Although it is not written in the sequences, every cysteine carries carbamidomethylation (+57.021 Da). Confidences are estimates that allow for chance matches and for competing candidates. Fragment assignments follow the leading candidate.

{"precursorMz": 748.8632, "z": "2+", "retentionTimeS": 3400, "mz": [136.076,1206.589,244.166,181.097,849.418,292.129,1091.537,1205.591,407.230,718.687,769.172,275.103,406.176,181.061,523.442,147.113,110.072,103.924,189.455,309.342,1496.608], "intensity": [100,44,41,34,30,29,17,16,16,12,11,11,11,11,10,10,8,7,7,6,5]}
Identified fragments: immonium H (110.07) | immonium Y (136.08) | y1 (147.11) | y2 (244.17) | b2-NH3 (275.10) | b2 (292.13) | b3 (406.18) | y3 (407.23) | y7 (849.42) | y9 (1091.54) | y10 (1205.59)
Rank 1: YQNELSFAHYPK (0.99)
Elemental formula: C70H97N17O20 | Precursor mass error: +1.5 ppm | Explained intensity: 66% | From protein: Dynein heavy chain at 62B (Dhc62B, Q7KVA7) | Taxon: Drosophila melanogaster | Observed mass: 1495.712 Da | Residues the ladder does not order: Y1-Q2, E4-L5, S6-H9

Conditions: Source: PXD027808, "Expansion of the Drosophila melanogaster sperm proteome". Sample species: Drosophila melanogaster. Conditions of this sample: strain: w1118; material: sperm from seminal vesicles; time: 7 days old; medium: cornmeal medium. Protease: trypsin. Instrument for these spectra: Q Exactive.